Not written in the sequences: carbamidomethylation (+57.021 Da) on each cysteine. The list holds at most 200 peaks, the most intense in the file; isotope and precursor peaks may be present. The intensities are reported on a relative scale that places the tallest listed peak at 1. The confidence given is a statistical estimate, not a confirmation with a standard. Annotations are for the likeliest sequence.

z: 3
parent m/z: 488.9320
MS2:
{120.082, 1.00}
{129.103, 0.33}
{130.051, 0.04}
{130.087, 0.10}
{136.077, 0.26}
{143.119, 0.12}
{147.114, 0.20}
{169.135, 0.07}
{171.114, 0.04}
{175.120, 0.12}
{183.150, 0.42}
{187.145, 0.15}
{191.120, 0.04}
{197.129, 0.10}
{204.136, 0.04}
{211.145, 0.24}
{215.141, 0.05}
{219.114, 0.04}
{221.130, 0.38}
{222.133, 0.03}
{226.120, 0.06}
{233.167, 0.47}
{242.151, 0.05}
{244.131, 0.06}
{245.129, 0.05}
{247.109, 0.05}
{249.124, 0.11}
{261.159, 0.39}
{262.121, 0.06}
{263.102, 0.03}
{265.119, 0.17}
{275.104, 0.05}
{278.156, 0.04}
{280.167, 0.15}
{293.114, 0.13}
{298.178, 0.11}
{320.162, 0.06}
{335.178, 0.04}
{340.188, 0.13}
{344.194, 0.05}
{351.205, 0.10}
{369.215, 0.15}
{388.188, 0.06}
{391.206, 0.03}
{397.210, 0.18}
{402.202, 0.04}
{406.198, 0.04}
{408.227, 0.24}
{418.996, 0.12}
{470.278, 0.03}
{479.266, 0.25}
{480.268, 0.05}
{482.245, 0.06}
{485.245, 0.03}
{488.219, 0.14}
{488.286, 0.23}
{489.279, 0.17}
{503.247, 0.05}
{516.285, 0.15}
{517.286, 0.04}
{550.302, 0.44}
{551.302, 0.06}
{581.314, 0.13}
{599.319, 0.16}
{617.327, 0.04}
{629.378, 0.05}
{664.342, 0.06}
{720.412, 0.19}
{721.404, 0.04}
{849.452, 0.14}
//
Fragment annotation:
ion	m/z
y1	147.114
y2	261.159
y3	408.227
y4	479.266
y5	550.302
y7	720.412
y8	849.452
b2	293.114
b3	406.198
b4	503.247
y1-H2O	129.103
y1-NH3	130.087
y2-NH3	244.131
y3-NH3	391.206
b2-H2O	275.104
b3-H2O	388.188
b4-H2O	485.245
a2	265.119
internal-GL-CO	143.119
internal-GL	171.114
internal-LP-CO	183.150
internal-AF-CO	191.120
internal-LP	211.145
internal-AF	219.114
internal-GLA	242.151
internal-FN	262.121
internal-PIE	340.188
internal-PIEG	397.210
imm F	120.082
imm Y	136.077
y4 iso1	480.268
y5 iso1	551.302
Interpretation: EYLPIEGLAAFNK (prob. 99%)
Modified residues: none | Theoretical neutral mass: 1463.7660 Da | Precursor mass error: +5.5 ppm | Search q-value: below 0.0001 | Neutral mass: 1463.774 Da

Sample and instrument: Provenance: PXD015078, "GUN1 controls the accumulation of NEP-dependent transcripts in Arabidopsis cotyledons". In terms of species, the sample is from Arabidopsis thaliana. Conditions of this sample: strain: Col-0; genotype: wild type; material: seedlings (cotyledons); treatment: lincomycin; time: 6 days after sowing; extract: soluble protein fraction. Digestion of the proteins employed trypsin. Source instrument: Q Exactive.